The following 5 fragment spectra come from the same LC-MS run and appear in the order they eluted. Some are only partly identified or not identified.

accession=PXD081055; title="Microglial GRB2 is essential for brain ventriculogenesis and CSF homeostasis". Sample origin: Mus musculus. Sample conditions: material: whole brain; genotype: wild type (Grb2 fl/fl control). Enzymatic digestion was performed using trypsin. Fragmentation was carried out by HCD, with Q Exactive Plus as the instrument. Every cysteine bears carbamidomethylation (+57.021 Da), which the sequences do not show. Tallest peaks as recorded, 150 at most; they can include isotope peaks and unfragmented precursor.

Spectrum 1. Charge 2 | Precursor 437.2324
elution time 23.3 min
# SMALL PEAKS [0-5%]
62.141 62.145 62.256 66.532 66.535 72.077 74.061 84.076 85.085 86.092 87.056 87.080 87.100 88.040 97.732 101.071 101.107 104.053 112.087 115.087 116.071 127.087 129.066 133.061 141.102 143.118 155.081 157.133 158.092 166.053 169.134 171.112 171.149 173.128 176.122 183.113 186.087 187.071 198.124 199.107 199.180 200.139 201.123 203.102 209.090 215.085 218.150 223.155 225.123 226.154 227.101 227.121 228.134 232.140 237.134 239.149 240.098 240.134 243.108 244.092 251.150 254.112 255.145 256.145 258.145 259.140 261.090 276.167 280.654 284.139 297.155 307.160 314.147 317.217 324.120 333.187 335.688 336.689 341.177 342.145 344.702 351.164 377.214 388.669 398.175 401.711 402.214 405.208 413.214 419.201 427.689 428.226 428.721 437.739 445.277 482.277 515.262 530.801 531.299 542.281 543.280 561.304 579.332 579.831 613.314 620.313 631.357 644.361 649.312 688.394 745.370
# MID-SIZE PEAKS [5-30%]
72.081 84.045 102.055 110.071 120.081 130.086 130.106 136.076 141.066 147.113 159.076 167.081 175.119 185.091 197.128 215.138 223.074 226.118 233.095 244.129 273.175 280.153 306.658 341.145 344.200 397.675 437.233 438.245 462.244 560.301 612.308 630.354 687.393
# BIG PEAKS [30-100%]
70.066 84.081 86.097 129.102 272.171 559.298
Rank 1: ADKPWTR
Probability correct: 0.90
Chemical formula: C39H60N12O11
Peak identities: 175.12 y1, 276.17 y2, 462.24 y3, 559.30 y4, 280.15 y4 2+, 687.39 y5, 344.20 y5 2+, 401.71 y6 2+, 187.07 b2, 158.09 y1-NH3, 259.14 y2-NH3, 335.69 y5-NH3 2+, 297.16 b3-H2O, 159.08 a2, 428.23 precursor-H2O 2+, 428.72 precursor-NH3 2+, 437.23 precursor 2+, 70.07 imm. P, 74.06 imm. T, 84.08 imm. K-NH3, 88.04 imm. D, 101.11 imm. K, 112.09 imm. R-NH3, 85.09 imm. K-NH3 M+1, 176.12 y1 M+1, 280.65 y4 2+ M+1, 344.70 y5 2+ M+1, 402.21 y6 2+ M+1, 437.74 precursor 2+ M+1, 560.30 y4 M+1, 561.30 y4 M+2, 688.39 y5 M+1

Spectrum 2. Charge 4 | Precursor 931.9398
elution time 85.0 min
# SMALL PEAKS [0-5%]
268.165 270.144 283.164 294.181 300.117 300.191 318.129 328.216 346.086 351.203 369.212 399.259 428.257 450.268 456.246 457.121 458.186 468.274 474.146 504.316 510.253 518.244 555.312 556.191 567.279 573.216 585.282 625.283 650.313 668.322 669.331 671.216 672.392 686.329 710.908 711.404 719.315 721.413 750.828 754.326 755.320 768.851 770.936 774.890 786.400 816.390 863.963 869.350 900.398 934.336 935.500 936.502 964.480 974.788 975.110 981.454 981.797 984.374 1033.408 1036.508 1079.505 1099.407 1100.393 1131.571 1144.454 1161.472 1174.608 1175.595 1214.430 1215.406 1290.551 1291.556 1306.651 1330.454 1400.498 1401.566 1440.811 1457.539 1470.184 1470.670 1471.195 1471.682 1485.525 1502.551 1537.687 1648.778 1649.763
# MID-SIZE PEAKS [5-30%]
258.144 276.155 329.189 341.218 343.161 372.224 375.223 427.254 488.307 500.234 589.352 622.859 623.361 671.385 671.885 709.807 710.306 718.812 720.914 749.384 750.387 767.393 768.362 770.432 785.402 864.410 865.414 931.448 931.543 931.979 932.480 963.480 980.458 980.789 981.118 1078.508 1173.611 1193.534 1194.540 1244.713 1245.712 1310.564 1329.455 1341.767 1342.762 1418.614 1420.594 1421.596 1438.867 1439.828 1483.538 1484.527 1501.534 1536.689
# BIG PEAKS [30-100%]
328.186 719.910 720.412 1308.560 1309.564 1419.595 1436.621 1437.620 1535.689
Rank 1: none found
A peptide near this m/z would explain some peaks: TVSETPAVPPVSEDEDDDDDATPPPVIAPRPEHTK (4+), giving 518.24 b5, 785.40 b8, 935.50 y8, 1244.71 y11, 1341.77 y12

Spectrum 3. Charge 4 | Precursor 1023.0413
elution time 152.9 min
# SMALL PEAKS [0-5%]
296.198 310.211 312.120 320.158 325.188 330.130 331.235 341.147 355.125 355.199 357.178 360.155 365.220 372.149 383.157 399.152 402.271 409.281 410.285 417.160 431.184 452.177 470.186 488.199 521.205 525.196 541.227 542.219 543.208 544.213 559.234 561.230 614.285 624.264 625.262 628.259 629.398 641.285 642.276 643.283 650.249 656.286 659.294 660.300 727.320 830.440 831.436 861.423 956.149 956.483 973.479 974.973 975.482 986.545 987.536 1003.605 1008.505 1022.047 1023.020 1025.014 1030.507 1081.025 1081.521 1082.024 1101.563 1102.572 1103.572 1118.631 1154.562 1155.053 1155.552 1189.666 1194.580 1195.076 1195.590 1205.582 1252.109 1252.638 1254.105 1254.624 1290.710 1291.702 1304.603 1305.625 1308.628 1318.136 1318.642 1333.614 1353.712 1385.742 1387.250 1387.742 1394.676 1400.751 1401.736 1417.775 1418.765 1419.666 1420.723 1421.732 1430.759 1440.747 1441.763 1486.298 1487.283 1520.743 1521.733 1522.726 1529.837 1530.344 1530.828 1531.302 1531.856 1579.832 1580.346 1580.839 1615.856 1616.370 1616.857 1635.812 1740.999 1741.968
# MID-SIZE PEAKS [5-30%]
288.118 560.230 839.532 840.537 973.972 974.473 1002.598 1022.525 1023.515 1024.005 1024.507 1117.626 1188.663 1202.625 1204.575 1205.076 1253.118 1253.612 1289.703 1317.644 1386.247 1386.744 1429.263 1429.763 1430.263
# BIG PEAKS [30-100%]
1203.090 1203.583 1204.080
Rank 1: no peptide assigned

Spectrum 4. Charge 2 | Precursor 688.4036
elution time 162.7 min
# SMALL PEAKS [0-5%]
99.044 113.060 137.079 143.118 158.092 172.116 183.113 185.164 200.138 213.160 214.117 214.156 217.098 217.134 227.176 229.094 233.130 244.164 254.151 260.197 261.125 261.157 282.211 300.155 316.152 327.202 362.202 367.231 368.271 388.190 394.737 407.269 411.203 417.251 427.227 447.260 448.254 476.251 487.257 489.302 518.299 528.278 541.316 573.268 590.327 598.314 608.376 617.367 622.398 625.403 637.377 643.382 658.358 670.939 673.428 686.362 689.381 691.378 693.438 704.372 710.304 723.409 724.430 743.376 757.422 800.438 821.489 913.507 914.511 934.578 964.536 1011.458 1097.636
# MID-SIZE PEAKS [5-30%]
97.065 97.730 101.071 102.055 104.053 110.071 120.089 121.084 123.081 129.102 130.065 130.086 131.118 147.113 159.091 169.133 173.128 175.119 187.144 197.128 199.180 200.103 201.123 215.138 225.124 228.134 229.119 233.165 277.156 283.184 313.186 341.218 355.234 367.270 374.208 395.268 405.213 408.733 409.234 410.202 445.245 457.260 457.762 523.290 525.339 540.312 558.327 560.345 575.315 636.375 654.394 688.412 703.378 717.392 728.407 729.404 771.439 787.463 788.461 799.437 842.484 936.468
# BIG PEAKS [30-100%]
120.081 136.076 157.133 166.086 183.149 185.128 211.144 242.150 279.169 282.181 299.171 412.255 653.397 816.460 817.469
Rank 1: unassigned

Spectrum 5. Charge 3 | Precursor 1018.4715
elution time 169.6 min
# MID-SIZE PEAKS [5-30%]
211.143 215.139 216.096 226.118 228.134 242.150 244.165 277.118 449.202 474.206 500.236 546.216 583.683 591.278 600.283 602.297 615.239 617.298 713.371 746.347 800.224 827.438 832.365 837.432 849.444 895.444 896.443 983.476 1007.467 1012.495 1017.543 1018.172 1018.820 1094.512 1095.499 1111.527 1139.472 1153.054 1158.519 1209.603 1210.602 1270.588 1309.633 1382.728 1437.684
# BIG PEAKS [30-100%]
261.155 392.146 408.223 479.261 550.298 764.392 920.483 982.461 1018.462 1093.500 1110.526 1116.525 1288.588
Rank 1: no confident match